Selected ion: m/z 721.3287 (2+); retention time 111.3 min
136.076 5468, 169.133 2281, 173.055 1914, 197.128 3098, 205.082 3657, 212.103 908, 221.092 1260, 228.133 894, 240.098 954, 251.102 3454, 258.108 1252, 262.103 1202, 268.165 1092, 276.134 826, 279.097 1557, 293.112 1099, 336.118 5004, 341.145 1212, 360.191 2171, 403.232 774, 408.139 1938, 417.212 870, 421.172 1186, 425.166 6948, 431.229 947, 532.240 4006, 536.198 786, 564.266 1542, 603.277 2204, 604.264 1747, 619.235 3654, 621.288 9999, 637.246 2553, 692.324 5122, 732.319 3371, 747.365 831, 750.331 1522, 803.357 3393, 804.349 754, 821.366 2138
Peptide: DYEQTLAPVYGDA (99%)
Elemental formula: C64H92N14O24
Monoisotopic mass: 1440.6409 Da
Share of listed intensity explained: 90%
Backbone bonds with an ion: 9 of 12
Neutral mass: 1440.643 Da
Residues the ladder does not order: D1-Y2, P8-V9, D12-A13
Fragment ions: 136.076 is imm(Y), 169.133 is int. PV-CO, 173.055 is int. GD, 197.128 is int. PV, 205.082 is y2, 221.092 is int. YG, 240.098 is int. EQ-H2O, 251.102 is a2, 258.108 is int. EQ, 262.103 is y3, 268.165 is int. APV, 279.097 is b2, 293.112 is int. YE, 336.118 is int. YGD, 360.191 is int. PVY, 408.139 is b3, 417.212 is int. PVYG, 421.172 is int. YEQ, 425.166 is y4, 431.229 is int. APVY, 532.240 is int. PVYGD, 536.198 is b4, 603.277 is y6-H2O, 619.235 is b5-H2O, 621.288 is y6, 637.246 is b5, 692.324 is y7, 732.319 is b6-H2O, 750.331 is b6, 803.357 is b7-H2O, 821.366 is b7

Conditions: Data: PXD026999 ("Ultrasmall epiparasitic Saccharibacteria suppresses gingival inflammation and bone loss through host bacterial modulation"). Sample source (organism): Schaalia odontolytica. Recorded for this sample: material: cell wall; medium: brain heart infusion (BHI) broth; time: 24 h growth; extract: mutanolysin-released cell wall proteins. The protein sample was treated with trypsin for digestion. These spectra were measured on Orbitrap Fusion.